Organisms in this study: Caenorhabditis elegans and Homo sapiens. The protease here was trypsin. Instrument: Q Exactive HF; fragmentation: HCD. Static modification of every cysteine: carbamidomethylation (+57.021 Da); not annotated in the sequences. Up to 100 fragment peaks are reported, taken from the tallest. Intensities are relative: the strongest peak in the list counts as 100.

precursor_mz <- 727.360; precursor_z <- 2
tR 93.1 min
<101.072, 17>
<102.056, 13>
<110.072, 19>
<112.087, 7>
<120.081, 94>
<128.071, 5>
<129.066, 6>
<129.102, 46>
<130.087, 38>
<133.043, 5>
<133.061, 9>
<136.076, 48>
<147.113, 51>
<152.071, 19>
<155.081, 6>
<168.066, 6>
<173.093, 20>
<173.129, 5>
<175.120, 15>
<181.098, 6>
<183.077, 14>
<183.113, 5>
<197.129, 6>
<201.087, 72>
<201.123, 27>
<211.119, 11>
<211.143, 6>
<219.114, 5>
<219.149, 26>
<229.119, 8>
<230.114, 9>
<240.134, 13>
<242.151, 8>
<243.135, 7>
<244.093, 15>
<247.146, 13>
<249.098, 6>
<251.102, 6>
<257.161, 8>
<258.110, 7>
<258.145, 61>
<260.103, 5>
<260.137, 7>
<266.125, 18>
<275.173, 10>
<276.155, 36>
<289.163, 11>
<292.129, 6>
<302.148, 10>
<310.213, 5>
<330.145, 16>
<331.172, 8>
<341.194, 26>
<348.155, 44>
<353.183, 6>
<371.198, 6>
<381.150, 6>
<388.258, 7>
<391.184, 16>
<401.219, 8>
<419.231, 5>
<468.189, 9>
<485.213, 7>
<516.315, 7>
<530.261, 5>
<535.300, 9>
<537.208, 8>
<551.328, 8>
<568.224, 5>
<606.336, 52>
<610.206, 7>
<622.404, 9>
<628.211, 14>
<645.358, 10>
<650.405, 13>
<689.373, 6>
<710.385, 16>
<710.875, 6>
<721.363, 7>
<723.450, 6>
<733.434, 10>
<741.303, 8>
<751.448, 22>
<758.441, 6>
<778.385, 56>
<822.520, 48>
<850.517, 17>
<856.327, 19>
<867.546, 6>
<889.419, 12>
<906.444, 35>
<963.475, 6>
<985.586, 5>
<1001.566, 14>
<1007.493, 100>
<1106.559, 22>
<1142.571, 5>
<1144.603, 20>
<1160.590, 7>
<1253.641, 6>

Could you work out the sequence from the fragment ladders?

With m/z 727.360 and charge 2+, the precursor has a neutral mass of 1452.705 Da.

The y series goes from the C-terminus, and its starting value is water plus a proton (19.018):
y1 175.120: +156.102 = R
y2 289.163: +114.043 = N
y4 535.300: +246.137 = a gap that fits F + V (order open)
y5 606.336: +71.036 = A
y6 721.363: +115.027 = D
y7 778.385: +57.022 = G
y8 906.444: +128.059 = Q
y9 1007.493: +101.049 = T
y10 1106.559: +99.066 = V
From the last y ion to the whole peptide (MH+): 347.15 = a stretch that the mass alone does not identify

b series read N-terminus first; origin at a proton (1.007):
b2 201.087: +200.080 = a gap that fits A + E (order open)
b3 348.155: +147.068 = F

Result: {200.080}FVTQGDA{246.137}NR, incomplete where a mass is shown.

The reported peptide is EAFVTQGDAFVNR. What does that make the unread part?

The gap of 200.080 is EA, calculated 200.080.
The gap of 246.137 is FV, calculated 246.137.
Total: 1452.700 Da calculated, 1452.705 Da from the precursor.

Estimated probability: 99%
Marked peaks: [(175.12, "y1"), (289.16, "y2"), (535.30, "y4"), (606.34, "y5"), (721.36, "y6"), (778.39, "y7"), (906.44, "y8"), (1007.49, "y9"), (1106.56, "y10"), (201.09, "b2"), (348.16, "b3"), (889.42, "y8-NH3"), (183.08, "b2-H2O"), (330.15, "b3-H2O"), (530.26, "b5-H2O"), (102.06, "a1"), (173.09, "a2"), (244.09, "internal GDA"), (419.23, "internal AFVT"), (101.07, "imm Q"), (112.09, "imm R-NH3"), (120.08, "imm F")]